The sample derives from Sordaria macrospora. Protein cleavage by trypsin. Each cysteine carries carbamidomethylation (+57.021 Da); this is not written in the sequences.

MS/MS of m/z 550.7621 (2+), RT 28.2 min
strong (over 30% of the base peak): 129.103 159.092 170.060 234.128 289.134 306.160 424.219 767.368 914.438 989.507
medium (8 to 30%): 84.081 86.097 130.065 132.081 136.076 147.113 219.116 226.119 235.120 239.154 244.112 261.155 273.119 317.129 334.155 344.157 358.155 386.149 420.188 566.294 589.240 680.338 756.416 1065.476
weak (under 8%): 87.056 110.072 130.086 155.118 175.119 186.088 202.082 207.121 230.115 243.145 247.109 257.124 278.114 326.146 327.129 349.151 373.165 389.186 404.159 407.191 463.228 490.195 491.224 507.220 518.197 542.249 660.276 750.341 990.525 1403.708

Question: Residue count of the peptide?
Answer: 9 residues.

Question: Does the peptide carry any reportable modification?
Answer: None.

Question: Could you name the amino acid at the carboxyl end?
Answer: It is lysine (K).

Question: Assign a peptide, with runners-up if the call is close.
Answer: WFSNAAYNK, 99%

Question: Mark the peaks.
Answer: [(84.08, "imm K-NH3"), (87.06, "imm N"), (129.10, "y1-H2O"), (130.09, "y1-NH3"), (136.08, "imm Y"), (147.11, "y1"), (159.09, "imm W"), (186.09, "internal-NA"), (202.08, "internal-SN"), (243.15, "y2-H2O"), (257.12, "internal-NAA"), (261.16, "y2"), (273.12, "internal-SNA"), (278.11, "internal-YN"), (306.16, "a2"), (334.16, "b2"), (344.16, "internal-SNAA"), (349.15, "internal-FSN"), (407.19, "y3-NH3"), (420.19, "internal-FSNA"), (424.22, "y3"), (542.25, "precursor-NH3++"), (566.29, "y5"), (589.24, "b5-NH3"), (660.28, "b6-NH3"), (680.34, "y6"), (750.34, "y7-NH3"), (767.37, "y7"), (914.44, "y8")]

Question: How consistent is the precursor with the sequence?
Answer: The error is +0.9 ppm relative to the theoretical m/z of 550.7616.

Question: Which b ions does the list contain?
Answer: b2.

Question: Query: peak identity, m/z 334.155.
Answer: It is b2 at m/z 334.155: the first 2 residues (WF), charge 1+.

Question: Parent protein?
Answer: MSC1 protein (SMACR_07332, A0A8S8ZCX6), residues 22 to 30.